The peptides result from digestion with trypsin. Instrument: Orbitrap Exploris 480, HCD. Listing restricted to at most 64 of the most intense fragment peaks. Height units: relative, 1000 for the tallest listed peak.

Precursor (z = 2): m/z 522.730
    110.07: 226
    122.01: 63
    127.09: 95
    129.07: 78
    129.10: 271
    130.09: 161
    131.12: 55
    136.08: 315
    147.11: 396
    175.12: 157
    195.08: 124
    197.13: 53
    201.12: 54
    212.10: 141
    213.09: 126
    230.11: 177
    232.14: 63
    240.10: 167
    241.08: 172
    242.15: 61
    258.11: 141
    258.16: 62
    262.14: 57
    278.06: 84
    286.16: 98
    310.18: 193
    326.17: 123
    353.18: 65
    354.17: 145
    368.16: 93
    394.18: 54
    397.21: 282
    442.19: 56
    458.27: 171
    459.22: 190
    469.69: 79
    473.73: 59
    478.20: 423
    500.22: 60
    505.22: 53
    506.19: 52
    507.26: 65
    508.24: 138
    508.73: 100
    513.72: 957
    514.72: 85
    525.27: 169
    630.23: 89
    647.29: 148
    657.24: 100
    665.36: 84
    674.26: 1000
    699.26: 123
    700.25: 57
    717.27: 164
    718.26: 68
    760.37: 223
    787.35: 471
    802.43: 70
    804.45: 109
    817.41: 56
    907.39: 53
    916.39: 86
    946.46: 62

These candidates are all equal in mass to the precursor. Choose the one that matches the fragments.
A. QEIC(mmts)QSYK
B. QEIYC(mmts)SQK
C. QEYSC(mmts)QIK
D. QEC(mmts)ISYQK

(A)
In terms of matched b and y ions, the counts are 9 for A, 6 for B, 5 for C and 6 for D.

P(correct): 0.99
What each peak is:
y1-H2O: 129.10
y1-NH3: 130.09
immonium Y: 136.08
y1: 147.11
a2: 230.11
b2-H2O: 240.10
b2-NH3: 241.08
b2: 258.11
internal C(mmts)Q: 278.06
y2: 310.18
b3-H2O: 353.18
b3-NH3: 354.17
y6++: 394.18
y3: 397.21
y4-H2O: 507.26
y4-NH3: 508.24
p-H2O++: 513.72
y4: 525.27
b5-H2O: 630.23
y5-NH3: 657.24
y5: 674.26
b6-H2O: 717.27
y6: 787.35
y7: 916.39